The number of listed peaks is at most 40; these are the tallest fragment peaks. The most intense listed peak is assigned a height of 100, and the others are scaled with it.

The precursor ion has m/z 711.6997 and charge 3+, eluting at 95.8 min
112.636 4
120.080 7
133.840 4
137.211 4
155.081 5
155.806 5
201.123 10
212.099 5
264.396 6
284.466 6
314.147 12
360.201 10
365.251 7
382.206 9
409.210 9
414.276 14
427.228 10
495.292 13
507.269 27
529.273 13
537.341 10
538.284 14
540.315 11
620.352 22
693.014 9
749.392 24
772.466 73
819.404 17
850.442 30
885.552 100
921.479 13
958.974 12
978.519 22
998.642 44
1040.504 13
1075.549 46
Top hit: LGSLLAGTEESPGATEIFQGR
How sure: high, 90%
Lower-ranked matches: none in contention
Molecular formula: C92H149N25O33; Error: +1.1 ppm; Cleavages seen: 8 of 20; Precursor neutral mass: 2132.077 Da
Interpreted peaks: 120.080 -> Imm-F, 360.201 -> y3, 507.269 -> y4, 529.273 -> y10-H2O++, 537.341 -> b6-H2O, 538.284 -> y10++, 620.352 -> y5, 749.392 -> y6, 850.442 -> y7, 921.479 -> y8, 978.519 -> y9, 1075.549 -> y10

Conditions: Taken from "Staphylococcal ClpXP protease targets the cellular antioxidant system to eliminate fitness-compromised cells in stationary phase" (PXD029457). The sample material stems from Staphylococcus aureus. Cleaved with trypsin. MS used: Orbitrap Fusion Lumos.